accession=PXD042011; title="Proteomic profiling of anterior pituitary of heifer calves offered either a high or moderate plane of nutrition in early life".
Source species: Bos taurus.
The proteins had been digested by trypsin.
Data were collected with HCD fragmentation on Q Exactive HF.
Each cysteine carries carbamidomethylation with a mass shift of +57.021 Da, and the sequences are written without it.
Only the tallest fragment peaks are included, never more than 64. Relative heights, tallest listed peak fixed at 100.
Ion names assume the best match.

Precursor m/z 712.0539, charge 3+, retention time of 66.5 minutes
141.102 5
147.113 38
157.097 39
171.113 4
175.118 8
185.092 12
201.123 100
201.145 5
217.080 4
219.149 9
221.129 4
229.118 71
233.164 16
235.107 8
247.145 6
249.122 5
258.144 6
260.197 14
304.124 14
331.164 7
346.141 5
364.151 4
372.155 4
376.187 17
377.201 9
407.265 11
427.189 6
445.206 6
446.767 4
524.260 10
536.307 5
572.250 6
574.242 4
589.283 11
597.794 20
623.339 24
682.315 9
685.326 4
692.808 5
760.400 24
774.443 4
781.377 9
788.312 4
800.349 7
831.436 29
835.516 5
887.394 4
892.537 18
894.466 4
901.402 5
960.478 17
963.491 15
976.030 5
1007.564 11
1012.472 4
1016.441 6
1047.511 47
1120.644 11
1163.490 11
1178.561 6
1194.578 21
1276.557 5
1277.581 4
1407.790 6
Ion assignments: 175.118 = y(1) +R, 835.516 = y(7), 892.537 = y(8) +G, 446.767 = y(8)++, 1007.564 = y(9) +D, 1120.644 = y(10) +I, 1407.790 = y(13) +STV, 185.092 = b(2) +SP, 157.097 = a(2)
Putative IDs: {"SPPTSASVSTVIDGPTHILVR": "good"}
Mods: none
Elemental formula: C93H156N26O31
Calculated monoisotopic mass: 2133.1430 Da
Mass error: -1.5 ppm
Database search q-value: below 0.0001
From protein: Tenascin-R (TNR, E1BKN2)
Order taken from the database: S1-P2, P3-V8, S9-V11, P15-V20